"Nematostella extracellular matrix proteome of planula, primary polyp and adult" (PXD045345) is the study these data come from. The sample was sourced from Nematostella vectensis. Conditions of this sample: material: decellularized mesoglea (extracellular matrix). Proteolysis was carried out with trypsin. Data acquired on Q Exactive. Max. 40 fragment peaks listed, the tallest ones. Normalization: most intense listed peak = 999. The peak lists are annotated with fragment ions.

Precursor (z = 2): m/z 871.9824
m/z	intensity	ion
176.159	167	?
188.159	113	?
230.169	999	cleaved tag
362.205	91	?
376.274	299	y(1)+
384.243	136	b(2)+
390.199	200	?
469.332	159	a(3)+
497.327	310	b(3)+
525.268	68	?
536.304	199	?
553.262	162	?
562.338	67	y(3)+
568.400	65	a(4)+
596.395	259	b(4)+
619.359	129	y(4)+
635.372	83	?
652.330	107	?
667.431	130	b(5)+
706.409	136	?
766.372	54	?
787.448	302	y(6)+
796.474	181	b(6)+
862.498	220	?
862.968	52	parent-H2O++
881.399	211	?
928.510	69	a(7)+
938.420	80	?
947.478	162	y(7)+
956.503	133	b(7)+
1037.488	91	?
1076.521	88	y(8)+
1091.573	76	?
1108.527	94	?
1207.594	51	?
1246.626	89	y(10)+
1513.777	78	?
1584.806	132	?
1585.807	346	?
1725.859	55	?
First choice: [TMT6plex]-PGLVAEC[Carbamidomethyl]PAGGEK[TMT6plex] (99%)
Molecular formula: C70[13C]8H129N17[15N]2O23S; Calculated mass: 1741.9439 Da; Error: +3.7 ppm; Explained intensity: 56%; Bond coverage: 9 of 12; Source protein: Uncharacterized protein (NEMVEDRAFT_v1g207976, A7S7G8); Protein positions: 66-78; Species: Nematostella vectensis; Neutral mass: 1741.950 Da; Order not fixed by the main ion series: P1-G2, P8-A9, G11-E12